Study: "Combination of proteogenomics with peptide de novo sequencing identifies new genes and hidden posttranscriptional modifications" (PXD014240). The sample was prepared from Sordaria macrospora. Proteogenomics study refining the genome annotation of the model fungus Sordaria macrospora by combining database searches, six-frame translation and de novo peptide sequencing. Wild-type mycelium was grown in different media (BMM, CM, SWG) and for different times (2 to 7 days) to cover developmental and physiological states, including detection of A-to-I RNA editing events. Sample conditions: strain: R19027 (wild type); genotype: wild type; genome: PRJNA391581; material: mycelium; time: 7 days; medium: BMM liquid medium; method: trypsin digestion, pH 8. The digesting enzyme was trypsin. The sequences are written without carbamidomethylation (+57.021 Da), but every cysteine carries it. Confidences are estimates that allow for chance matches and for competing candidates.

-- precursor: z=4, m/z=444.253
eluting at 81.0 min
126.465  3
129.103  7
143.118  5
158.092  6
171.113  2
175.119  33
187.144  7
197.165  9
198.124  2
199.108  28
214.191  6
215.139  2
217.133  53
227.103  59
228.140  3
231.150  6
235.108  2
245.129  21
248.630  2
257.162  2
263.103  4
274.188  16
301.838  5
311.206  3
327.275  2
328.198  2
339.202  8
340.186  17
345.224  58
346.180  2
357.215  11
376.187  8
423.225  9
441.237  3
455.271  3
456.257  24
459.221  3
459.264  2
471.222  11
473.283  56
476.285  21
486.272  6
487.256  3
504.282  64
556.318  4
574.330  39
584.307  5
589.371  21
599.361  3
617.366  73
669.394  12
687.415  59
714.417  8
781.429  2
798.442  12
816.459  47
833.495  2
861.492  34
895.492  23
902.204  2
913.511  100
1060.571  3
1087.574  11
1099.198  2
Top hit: KLDFLPFPELTQAVR, almost certain
Backbone bonds with an ion: 12 of 14 | Measured neutral mass: 1772.983 Da | Residues the ladder does not order: K1-D3
Matched peaks:
ion	m/z
y1	175.119
y2	274.188
y3	345.224
y4	473.283
y5	574.330
y6	687.415
y7	816.459
y8	913.511
y9	1060.571
b3	357.215
b4	504.282
b5	617.366
b6	714.417
b7	861.492
b9	1087.574
y1-NH3	158.092
y2-NH3	257.162
y3-NH3	328.198
y4-H2O	455.271
y4-NH3	456.257
y5-H2O	556.318
y7-H2O	798.442
y8-H2O	895.492
b3-H2O	339.202
b3-NH3	340.186
b4-H2O	486.272
b4-NH3	487.256
b5-H2O	599.361
a2	214.191
a4	476.285
a5	589.371
a7	833.495
internal AV-CO	143.118
internal AV	171.113
internal LT-CO	187.144
internal PE-CO	199.108
internal LT	215.139
internal PF-CO	217.133
internal PE	227.103
internal DF-CO	235.108
internal PF	245.129
internal DF	263.103
internal LDF	376.187
internal PELT	441.237
internal PFPE	471.222
internal PFPEL	584.307